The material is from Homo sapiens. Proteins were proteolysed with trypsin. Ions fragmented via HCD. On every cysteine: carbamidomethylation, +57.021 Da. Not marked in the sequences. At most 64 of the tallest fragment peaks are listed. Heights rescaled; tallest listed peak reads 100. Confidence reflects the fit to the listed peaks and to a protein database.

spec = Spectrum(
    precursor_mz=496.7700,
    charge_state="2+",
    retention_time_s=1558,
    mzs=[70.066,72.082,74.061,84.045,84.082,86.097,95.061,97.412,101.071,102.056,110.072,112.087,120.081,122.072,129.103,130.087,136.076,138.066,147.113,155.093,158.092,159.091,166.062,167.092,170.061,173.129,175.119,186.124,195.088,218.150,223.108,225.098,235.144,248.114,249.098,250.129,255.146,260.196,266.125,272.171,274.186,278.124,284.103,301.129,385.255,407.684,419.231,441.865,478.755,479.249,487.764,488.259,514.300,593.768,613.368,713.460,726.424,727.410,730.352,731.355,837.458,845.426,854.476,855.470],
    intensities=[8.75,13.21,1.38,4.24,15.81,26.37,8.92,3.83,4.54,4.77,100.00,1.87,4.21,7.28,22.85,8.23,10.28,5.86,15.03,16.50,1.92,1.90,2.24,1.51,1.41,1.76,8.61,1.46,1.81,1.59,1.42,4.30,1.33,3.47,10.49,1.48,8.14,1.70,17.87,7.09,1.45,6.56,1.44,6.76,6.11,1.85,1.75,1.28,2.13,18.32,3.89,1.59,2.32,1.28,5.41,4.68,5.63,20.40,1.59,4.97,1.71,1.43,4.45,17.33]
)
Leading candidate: HQNVQ[+0.9840]LPR (prob. 90%)
Modified residues: deamidation on Q5
Calculated monoisotopic mass: 991.5199 Da
Mass error: +5.6 ppm
Protein match: Polypyrimidine tract-binding protein 1 (PTBP1, P26599)
Protein's organism: Homo sapiens
Stretches of unproven order: none
Annotated peaks:
y1	175.12
y2	272.17
y3	385.26
y4	514.30
y5	613.37
y6	727.41
y7	855.47
b2	266.13
y1-NH3	158.09
y2-NH3	255.15
b2-H2O	248.11
b2-NH3	249.10
parent-H2O^2+	487.76
parent-NH3^2+	488.26
Imm-P	70.07
Imm-V	72.08
Imm-Q-NH3	84.05
Imm-L/I	86.10
Imm-Q	101.07
Imm-H	110.07
Imm-R-NH3	112.09